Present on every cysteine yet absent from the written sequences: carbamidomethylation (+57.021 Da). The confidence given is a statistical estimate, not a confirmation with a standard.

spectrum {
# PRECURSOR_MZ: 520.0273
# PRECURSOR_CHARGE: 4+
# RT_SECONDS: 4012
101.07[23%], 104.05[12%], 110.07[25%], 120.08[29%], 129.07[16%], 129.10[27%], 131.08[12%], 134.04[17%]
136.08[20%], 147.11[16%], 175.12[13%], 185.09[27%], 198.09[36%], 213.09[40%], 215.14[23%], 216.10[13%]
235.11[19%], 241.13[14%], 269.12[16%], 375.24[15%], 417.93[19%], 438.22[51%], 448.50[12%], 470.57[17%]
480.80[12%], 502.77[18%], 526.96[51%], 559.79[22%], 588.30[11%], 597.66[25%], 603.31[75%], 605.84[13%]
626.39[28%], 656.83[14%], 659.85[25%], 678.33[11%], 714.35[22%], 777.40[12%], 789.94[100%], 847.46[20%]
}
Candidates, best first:
1) GASAPDPDDVRPLKPCLLR [90%]
Mods: only the fixed ones; Formula: C89H149N27O28S; Error: +0.7 ppm; Explained intensity: 37%; Bonds covered: 7 of 18; Protein match: DNA fragmentation factor subunit alpha (Dffa, O54786); Taxon: Mus musculus
Labelled peaks: a(2) (101.07), b(2) (129.07), y(1) (175.12), b(3)-H2O (198.09), b(3) (216.10), b(4)-H2O (269.12), y(10)^3 (417.93), y(13)^3 (526.96), y(15)^3 (597.66), y(10)^2 (626.39), y(13)^2 (789.94), y(14)^2 (847.46)

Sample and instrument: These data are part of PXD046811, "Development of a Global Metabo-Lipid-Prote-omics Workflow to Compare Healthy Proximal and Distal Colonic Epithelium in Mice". The biological source of the sample is Mus musculus. Conditions of this sample: genotype: wild type; health: healthy. The protease used was trypsin. Setup: Q Exactive HF-X, HCD.